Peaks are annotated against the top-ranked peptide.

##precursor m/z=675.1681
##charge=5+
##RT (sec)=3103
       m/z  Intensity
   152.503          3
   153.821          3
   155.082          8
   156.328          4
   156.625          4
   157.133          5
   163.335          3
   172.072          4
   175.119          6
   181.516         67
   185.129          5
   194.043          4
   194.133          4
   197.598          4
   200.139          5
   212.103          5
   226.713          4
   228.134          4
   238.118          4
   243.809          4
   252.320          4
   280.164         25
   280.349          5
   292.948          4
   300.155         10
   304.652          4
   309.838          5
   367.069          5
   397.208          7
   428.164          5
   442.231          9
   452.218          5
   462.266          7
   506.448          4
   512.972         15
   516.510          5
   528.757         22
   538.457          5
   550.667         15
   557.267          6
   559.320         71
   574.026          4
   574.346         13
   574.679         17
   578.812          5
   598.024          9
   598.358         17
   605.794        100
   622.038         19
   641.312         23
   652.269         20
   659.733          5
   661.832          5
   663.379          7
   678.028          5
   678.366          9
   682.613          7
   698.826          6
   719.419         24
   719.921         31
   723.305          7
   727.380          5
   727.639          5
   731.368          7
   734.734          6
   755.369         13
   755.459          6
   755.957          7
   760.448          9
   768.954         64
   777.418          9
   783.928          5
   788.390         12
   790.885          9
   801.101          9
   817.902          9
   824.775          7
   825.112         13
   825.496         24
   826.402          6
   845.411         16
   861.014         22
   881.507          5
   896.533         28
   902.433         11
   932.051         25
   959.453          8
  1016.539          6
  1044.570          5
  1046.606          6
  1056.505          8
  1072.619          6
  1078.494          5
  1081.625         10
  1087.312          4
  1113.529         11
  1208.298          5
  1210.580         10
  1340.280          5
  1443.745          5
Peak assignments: {"y1 +R": 175.119, "y4 +SLS": 462.266, "y5 +P": 559.320, "y5++": 280.164, "y7 +GD": 731.368, "y8 +G": 788.390, "y9 +G": 845.411, "y10 +G": 902.433, "y11 +G": 959.453, "y12 +P": 1056.505, "y12++": 528.757, "y13 +G": 1113.529, "y13++": 557.267, "y14 +P": 1210.580, "y14++": 605.794, "y15++ +A": 641.312, "y16++ +D": 698.826, "y17++ +L": 755.369, "y18++ +A": 790.885, "y19++ +A": 826.402, "b14++": 719.419, "b15++ +V": 768.954, "b15+++": 512.972, "b16++ +L": 825.496, "b16+++": 550.667, "b17++ +A": 861.014, "b17+++": 574.346, "b18++ +A": 896.533, "b18+++": 598.024, "b19++ +A": 932.051, "b22++ +LDA": 1081.625, "b22-H2O++": 1072.619, "int(PG)": 155.082, "int(AL-CO)": 157.133, "int(GGG)": 172.072, "int(AL)": 185.129, "int(GPG)": 212.103, "int(EGL)": 300.155, "int(PEGL)": 397.208, "int(KSPE)": 442.231, "b17+++ 13C": 574.679, "b18+++ 13C": 598.358, "b14++ 13C": 719.921}
ID: KTALELLGKSPEGLVLAAALDAPGPGGGGGDPSLSR [very high, 99%]
PTMs: none | Theoretical neutral mass: 3370.8096 Da | Precursor mass error: -1.6 ppm | Backbone bonds with an ion: 19 of 35 | Organism: Chlamydomonas reinhardtii | Measured neutral mass: 3370.804 Da

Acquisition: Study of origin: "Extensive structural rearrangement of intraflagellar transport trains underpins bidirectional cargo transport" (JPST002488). The specimen is from Chlamydomonas reinhardtii. Recorded for this sample: strain: CC-4422 (dhc1b-3, mt+); genotype: dhc1b-3 temperature-sensitive dynein-2 heavy chain mutant; material: cilia; treatment: 34 °C for 10 hours, in situ DSSO cross-linking; medium: Tris-acetate-phosphate (TAP); extract: DSSO cross-linked peptides, size exclusion chromatography fraction; fraction: SEC B2. The proteins had been digested by trypsin. Data were collected on Orbitrap Eclipse.